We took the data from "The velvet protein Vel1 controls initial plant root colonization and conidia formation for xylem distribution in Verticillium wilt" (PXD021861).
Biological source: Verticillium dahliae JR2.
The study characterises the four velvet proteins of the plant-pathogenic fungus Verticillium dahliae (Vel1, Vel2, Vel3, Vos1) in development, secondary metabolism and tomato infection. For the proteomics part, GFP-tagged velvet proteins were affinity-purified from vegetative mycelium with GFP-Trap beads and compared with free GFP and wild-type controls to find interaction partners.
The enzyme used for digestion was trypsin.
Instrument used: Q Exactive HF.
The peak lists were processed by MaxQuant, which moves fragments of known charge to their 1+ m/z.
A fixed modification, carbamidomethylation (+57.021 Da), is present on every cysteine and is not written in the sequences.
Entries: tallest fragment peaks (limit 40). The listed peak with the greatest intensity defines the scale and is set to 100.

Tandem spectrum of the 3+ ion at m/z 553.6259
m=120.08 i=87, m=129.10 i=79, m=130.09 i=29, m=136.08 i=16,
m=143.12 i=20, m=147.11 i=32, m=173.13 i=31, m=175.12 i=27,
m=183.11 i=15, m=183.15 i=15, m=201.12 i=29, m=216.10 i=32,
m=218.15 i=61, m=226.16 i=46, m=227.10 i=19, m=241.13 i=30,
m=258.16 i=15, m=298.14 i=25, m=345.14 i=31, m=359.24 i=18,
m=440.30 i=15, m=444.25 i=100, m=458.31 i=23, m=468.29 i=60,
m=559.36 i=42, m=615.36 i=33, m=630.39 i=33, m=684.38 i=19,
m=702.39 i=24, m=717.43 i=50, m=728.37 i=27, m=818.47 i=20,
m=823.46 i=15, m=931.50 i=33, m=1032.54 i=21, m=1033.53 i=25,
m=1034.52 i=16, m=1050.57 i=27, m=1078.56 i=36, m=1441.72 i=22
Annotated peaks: 444.25 is y4+ | 120.08 is immonium F | 129.10 is y1-H2O+ | 218.15 is y2+ | 468.29 is b4+ | 1078.56 is b9+ | 615.36 is b5+ | 931.50 is b8+ | 147.11 is y1+ | 241.13 is b2-NH3+ | 201.12 is y2-NH3+ | 130.09 is y1-NH3+ | 728.37 is y6+ | 298.14 is int(PEA) | 702.39 is b6+ | 1441.72 is b12+ | 227.10 is int(PE) | 684.38 is b6-H2O+ | 440.30 is a4+ | 258.16 is b2+
Call: TRPIFSTQFHPEAK, almost certain
Elemental formula: C76H115N21O21
Bond coverage: 9 of 13
From protein: Carbamoyl phosphate synthase arginine-specific small chain (BJF96_g2508, A0A2J8E4B6)
Location: 381-394
Order not shown by the fragments: T1-R2, P3-I4, T7-Q8, P11-E12